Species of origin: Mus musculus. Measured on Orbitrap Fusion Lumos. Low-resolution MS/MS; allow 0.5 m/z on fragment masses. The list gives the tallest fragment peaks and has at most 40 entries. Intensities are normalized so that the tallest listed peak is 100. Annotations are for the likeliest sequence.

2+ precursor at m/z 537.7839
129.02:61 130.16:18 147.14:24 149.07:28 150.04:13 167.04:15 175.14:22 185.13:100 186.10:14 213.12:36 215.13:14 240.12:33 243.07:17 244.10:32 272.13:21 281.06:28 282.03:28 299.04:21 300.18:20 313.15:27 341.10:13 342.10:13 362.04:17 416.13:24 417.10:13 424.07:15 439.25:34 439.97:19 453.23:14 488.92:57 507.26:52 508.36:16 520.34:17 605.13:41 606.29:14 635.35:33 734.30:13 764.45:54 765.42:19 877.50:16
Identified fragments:
y1 147.14
y2 244.10
y5 605.13
b2 213.12
b3 342.10
y1-H2O 129.02
y3-H3PO4 313.15
y5-H3PO4 507.26
y6-H3PO4 635.35
y7-H3PO4 764.45
y8-H3PO4 877.50
y8-H3PO4++ 439.25
b4-NH3 453.23
a2 185.13
p-H3PO4++ 488.92
y5 isotope 606.29
y7-H3PO4 isotope 765.42
Sequences that fit:
#1 VLEKPPS(ph)PK, firm
Elemental formula: C46H80N11O16P; Calculated monoisotopic mass: 1073.5522 Da; Matched intensity: 59%; Protein match: Junctophilin-1 (Jph1, Q9ET80); Protein positions: 442-450; Precursor neutral mass: 1073.553 Da; Residues whose order the peaks leave open: V1-L2, P5-S7